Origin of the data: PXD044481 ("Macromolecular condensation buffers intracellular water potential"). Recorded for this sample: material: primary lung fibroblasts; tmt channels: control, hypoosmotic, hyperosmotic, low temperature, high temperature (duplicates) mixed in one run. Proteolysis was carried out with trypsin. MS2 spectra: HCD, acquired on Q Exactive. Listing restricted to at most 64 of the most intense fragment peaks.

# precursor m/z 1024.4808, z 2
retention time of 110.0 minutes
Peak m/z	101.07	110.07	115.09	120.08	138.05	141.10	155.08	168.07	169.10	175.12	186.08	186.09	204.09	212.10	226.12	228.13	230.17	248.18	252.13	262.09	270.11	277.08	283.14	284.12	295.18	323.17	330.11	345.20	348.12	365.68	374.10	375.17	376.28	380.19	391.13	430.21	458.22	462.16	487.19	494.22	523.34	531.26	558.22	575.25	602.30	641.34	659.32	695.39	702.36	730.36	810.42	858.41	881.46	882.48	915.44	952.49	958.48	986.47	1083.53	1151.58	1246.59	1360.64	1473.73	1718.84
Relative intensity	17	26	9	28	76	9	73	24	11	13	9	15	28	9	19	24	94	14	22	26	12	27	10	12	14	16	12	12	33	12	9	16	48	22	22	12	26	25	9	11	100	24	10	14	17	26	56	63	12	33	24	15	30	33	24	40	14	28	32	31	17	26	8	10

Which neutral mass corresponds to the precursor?
Take the m/z, subtract 1.00728, multiply what remains by 2, and you get 2046.947 Da.

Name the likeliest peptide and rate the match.
LNM(ox)EAINYMAADGDFK(tmt)
Estimated confidence: 0.99

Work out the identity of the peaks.
120.08 Imm-F, 228.13 b2+, 230.17 tag ion, 330.11 internal M(ox)EA-H2O, 348.12 internal M(ox)EA, 375.17 b3+, 376.28 y1+, 391.13 internal NM(ox)E, 462.16 internal NM(ox)EA, 487.19 b4-NH3+, 523.34 y2+, 558.22 b5-NH3+, 575.25 b5+, 695.39 y4+, 810.42 y5+, 881.46 y6+, 952.49 y7+, 1083.53 y8+, 1246.59 y9+, 1360.64 y10+, 1473.73 y11+

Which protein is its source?
Galectin-1 (Lgals1, P16045), residues 113 to 128.

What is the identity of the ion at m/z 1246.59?
m/z: 1246.59 | Ion: y9+ | Description: the last 9 residues (YMAADGDFK), charge 1+

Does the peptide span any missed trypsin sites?
No site was missed.

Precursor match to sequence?
Theoretical m/z 1024.4870; mass error -6.0 ppm.